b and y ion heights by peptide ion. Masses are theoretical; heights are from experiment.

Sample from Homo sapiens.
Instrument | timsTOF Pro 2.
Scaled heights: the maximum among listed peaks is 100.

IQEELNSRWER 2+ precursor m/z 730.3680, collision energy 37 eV
242.150/100 b2
500.235/77 b4
970.495/77 b8
1089.544/66 y8
304.162/58 y2
847.417/34 y6
371.193/18 b3
1285.617/18 b10
1218.586/15 y9

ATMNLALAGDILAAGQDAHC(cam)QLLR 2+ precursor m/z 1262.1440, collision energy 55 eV
531.260/100 b5
1339.654/89 y12
418.175/81 b4
602.297/79 b6
826.435/57 y6
1197.579/56 y10
958.466/53 b10
689.376/36 y5
1268.616/34 y11
715.381/31 b7
1071.550/14 b11
1452.738/14 y13

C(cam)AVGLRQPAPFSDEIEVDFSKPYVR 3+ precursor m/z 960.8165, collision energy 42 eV
477.253/100 b9^2+
964.475/72 y16^2+
741.385/71 y12^2+
642.830/65 b12^2+
821.406/61 b15^2+
506.267/47 y8^2+
599.313/47 b11^2+
448.753/46 y7^2+
1528.721/46 b14
555.801/44 y9^2+
764.864/44 b14^2+
885.928/41 b16^2+
534.303/35 y4
501.249/34 b5
882.461/31 b8
657.350/28 b6
1066.510/25 b19^2+
935.462/21 b17^2+
676.864/21 y11^2+
1399.679/19 b13
1239.637/18 y10
331.143/12 b3
749.430/12 y6
1011.526/11 y8
953.499/10 b9
1641.805/10 b15
1352.721/9 y11

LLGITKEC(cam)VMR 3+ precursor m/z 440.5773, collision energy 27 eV
565.258/100 y4
694.301/48 y5
462.225/42 y7^2+
822.396/29 y6
498.329/28 b5
411.702/27 y6^2+
603.820/21 y10^2+
547.278/18 y9^2+
378.237/16 b7^2+
518.768/16 y8^2+
405.228/13 y3
306.159/13 y2
923.444/6 y7
1036.528/6 y8

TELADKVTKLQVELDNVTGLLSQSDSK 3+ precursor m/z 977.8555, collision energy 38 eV
784.948/100 b14^2+
1084.594/95 b20^2+
1141.136/91 b21^2+
651.294/82 y6
1137.613/74 y21^2+
1326.763/74 b12
1363.670/71 y13
842.462/68 b15^2+
728.406/67 b13^2+
949.017/65 b17^2+
436.204/58 y4
518.269/58 y10^2+
934.484/56 y9
999.541/55 b18^2+
899.483/52 b16^2+
1201.661/45 y22^2+
1349.711/45 b25^2+
1035.532/44 y10
1099.636/41 b10
530.246/38 b5
564.262/38 y5
986.552/38 b9
344.182/36 b3
1351.234/35 y25^2+
1037.555/33 y19^2+
349.172/32 y3
550.322/32 b10^2+
877.463/32 y8
663.885/20 b12^2+
1028.052/20 b19^2+
1134.600/20 y11
764.378/18 y7
1476.754/18 y14
614.351/17 b11^2+
1248.681/15 b23^2+

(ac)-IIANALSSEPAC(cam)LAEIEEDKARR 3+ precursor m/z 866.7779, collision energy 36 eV
980.973/100 y17^2+
829.420/98 y14^2+
937.457/57 y16^2+
1073.034/55 y19^2+
508.778/46 y8^2+
387.714/37 y6^2+
638.387/37 b6
1130.055/33 y20^2+
893.941/31 y15^2+
1165.574/29 y21^2+
1038.547/28 b10
1222.116/28 y22^2+
1037.515/26 y18^2+